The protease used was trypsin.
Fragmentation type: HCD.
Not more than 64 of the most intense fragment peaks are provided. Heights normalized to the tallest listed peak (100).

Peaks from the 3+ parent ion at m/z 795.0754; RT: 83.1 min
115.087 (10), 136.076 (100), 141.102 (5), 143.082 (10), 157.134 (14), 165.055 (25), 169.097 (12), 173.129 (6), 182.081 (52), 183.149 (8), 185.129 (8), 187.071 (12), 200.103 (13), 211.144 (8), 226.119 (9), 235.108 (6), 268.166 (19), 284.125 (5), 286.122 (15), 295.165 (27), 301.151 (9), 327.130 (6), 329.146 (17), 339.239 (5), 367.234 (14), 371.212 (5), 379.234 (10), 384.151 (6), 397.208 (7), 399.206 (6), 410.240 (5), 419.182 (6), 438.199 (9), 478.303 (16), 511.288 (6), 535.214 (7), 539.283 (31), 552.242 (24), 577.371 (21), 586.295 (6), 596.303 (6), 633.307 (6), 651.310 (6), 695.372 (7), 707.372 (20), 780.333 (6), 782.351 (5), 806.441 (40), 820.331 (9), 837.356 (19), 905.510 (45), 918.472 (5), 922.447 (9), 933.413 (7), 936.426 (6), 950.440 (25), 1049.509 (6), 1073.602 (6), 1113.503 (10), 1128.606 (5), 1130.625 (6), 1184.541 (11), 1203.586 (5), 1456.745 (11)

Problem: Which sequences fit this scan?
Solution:
* AAGEPLPAVVPAGPDNPMGLYALY | 99%

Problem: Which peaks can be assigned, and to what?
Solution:
115.087 → a2
136.076 → Imm-Y
141.102 → internal-PA-CO
143.082 → b2
157.134 → internal-AL-CO
169.097 → internal-PA
182.081 → y1
183.149 → internal-PL-CO
185.129 → internal-AL
187.071 → internal-GE
200.103 → b3
211.144 → internal-PL
226.119 → internal-PAG
235.108 → internal-YA
268.166 → internal-PAV
284.125 → internal-GEP
286.122 → internal-PMG
295.165 → y2
301.151 → a4
327.130 → internal-PDN
329.146 → b4
367.234 → internal-PAVV
379.234 → internal-PLPA
384.151 → internal-GPDN
397.208 → internal-GEPL
399.206 → internal-PMGL
438.199 → internal-PAGPD
478.303 → internal-PLPAV
511.288 → a6
539.283 → b6
552.242 → internal-PAGPDN
577.371 → internal-PLPAVV
633.307 → internal-PMGLYA
707.372 → b8
806.441 → b9
905.510 → b10
1073.602 → b12
1130.625 → b13
1456.745 → b16

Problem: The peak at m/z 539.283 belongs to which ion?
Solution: The ion b6 accounts for m/z 539.283: the first 6 residues (AAGEPL), charge 1+.

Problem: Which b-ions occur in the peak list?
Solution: b2, b3, b4, b6, b8, b9, b10, b12, b13 and b16.

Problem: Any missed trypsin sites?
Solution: None were missed.

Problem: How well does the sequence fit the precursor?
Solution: The m/z calculates to 795.0716, so the error is +4.8 ppm.